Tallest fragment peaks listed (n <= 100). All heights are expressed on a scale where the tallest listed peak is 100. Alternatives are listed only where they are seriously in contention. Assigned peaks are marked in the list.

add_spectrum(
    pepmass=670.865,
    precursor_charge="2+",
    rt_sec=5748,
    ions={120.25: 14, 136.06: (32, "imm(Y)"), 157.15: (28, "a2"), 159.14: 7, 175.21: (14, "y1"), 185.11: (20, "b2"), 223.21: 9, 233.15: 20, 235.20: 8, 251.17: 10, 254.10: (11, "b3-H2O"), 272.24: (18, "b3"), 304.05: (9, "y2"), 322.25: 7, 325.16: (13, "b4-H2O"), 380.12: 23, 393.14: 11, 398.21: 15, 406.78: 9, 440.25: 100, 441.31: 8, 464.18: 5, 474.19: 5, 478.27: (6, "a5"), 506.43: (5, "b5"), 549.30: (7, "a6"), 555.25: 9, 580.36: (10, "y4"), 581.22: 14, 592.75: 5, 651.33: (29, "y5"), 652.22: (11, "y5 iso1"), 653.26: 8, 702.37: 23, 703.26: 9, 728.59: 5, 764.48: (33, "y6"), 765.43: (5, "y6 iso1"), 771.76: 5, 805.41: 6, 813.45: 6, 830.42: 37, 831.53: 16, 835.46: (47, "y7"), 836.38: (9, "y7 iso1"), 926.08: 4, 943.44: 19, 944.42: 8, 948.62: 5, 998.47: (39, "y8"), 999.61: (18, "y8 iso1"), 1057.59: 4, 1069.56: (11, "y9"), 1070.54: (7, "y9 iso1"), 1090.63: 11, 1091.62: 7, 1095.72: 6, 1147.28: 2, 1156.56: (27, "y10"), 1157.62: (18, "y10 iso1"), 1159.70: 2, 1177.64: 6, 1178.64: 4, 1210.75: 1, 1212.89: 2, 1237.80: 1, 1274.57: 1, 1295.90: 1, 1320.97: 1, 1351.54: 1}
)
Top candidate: ALSAYAIAYLER
Chance of being right: 0.99
Elemental formula: C62H97N15O18 | Theoretical neutral mass: 1339.7136 Da | Protein: Transmembrane protein 214 (tmem214, F1QEL0) | Protein positions: 276-287

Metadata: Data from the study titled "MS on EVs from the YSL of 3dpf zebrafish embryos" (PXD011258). Species sampled: Danio rerio. Sample conditions: material: extracellular vesicles. Proteins were subjected to digestion with trypsin. Instrument = LTQ Orbitrap; fragmentation = HCD. Fragment masses are of low resolution, good to about 0.5 m/z.